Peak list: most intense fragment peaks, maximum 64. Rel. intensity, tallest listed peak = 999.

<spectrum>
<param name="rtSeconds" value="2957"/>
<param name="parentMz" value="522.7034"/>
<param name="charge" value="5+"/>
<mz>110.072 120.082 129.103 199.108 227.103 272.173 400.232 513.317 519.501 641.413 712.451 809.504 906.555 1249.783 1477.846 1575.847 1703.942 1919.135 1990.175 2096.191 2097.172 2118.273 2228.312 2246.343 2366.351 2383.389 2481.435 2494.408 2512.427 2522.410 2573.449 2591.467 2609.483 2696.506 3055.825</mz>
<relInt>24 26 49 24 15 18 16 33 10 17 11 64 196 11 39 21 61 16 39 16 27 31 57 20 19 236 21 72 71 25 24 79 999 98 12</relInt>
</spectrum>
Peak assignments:
| m/z | ion |
|---|---|
| 272.17 | y2 |
| 400.23 | y3 |
| 513.32 | y4 |
| 641.41 | y5 |
| 712.45 | y6 |
| 809.50 | y7 |
| 906.56 | y8 |
| 1249.78 | y11 |
| 1919.14 | y16 |
| 1990.18 | y17 |
| 2118.27 | y18 |
| 2246.34 | y19 |
| 2383.39 | y20 |
| 2512.43 | y21 |
| 227.10 | b2 |
| 1575.85 | b13 |
| 1703.94 | b14 |
| 2097.17 | b18 |
| 2228.31 | y19-H2O |
| 2366.35 | y20-NH3 |
| 2494.41 | y21-H2O |
| 199.11 | a2 |
| 2609.48 | prec |
| 110.07 | H immonium |
Hits:
1) PEHQKAQQRKESKKPPAKLQPR 0.99
Modifications: none; Molecular formula: C113H193N39O32; Monoisotopic mass: 2608.4674 Da; Mass error: +5.1 ppm; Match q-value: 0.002; Protein's organism: Mus musculus

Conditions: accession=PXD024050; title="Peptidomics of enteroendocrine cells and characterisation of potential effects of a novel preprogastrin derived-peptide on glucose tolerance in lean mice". Derived from Mus musculus. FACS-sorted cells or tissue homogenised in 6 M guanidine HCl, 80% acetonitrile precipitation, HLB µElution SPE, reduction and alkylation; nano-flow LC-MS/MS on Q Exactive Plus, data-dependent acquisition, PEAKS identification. No protease was added before measurement.